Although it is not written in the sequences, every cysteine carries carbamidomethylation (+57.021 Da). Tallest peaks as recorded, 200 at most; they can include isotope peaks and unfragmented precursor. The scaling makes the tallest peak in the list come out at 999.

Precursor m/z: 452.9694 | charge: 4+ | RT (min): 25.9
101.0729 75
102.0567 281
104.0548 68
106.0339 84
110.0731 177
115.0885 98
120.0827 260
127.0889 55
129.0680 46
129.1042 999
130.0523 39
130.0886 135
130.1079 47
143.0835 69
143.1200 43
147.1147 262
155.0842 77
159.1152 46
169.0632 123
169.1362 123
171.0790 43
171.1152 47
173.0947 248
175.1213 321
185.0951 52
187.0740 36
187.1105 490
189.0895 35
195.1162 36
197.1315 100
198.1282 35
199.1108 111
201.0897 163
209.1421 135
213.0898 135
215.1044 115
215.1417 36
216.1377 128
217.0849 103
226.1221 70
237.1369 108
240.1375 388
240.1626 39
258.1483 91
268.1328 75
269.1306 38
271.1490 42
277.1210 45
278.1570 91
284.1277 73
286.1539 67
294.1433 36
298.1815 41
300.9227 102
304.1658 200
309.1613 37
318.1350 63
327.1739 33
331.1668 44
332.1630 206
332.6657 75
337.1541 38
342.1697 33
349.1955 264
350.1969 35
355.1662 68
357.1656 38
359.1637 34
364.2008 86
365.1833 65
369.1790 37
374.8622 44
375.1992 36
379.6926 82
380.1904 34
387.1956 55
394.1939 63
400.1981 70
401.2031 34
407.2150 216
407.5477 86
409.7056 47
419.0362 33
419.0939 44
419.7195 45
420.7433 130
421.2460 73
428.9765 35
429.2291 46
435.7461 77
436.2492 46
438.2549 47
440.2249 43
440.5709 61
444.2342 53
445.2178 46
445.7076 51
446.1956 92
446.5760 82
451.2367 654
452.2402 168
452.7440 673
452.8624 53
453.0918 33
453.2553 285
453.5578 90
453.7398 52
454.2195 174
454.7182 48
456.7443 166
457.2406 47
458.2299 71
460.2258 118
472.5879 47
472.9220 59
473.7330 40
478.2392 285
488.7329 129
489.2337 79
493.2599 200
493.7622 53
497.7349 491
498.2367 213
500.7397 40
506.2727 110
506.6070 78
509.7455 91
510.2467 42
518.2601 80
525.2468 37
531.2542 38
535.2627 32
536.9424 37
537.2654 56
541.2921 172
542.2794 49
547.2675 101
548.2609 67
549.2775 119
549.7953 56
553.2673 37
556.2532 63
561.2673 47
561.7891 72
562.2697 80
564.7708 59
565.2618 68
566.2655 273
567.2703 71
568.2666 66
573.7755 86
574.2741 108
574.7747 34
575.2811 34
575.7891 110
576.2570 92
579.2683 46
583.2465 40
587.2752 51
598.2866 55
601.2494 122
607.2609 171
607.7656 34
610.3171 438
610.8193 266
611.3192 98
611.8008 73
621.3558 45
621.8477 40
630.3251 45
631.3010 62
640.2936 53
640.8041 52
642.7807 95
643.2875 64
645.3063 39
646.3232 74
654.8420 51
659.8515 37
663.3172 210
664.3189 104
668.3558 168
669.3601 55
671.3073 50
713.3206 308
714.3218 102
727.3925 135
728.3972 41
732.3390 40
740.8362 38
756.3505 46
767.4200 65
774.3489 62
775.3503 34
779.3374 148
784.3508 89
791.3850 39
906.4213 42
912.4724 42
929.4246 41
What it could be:
- AEKEETSKDQPDFER - very high
Mods: none; Molecular formula: C75H117N21O31; Calculated monoisotopic mass: 1807.8224 Da; Error: +14.4 ppm; Cleavages seen: 11 of 14; Protein match: Probable nitronate monooxygenase (fabK, A0A2R8A060); Location: 243-257; Taxon: Carnobacterium divergens; Observed mass: 1807.848 Da
Fragment ions:
101.0729 Q immonium
102.0567 E immonium
120.0827 F immonium
173.0947 a2
175.1213 y1
201.0897 b2
226.1221 y3++
286.1539 y2-H2O
294.1433 b5++
304.1658 y2
318.1350 int ETS
331.1668 int SKD
332.1630 y5++
332.6657 y5++ 13C
369.1790 int EKE-H2O
387.1956 int EKE
440.2249 b4-H2O
451.2367 y3
452.2402 y3 13C
458.2299 b4
500.7397 b9-H2O++
509.7455 b9++
510.2467 b9++ 13C
561.2673 y9++
564.7708 b10-H2O++
565.2618 b10-NH3++
566.2655 y4
567.2703 y4 13C
573.7755 b10++
574.2741 b10++ 13C
574.7747 b10++ 13C2
575.2811 b10++ 13C3
587.2752 b5
611.8008 y10++
645.3063 y5-H2O
663.3172 y5
664.3189 y5 13C
740.8362 y12++
774.3489 y6-NH3
775.3503 y6-NH3 13C
791.3850 y6

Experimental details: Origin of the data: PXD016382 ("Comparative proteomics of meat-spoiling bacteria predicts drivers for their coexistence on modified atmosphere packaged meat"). The sample: material: bacterial cells; medium: meat simulation medium; time: exponential growth phase. Digestion of the proteins employed trypsin. Tandem mass spectra were obtained on Q Exactive HF-X by means of HCD fragmentation.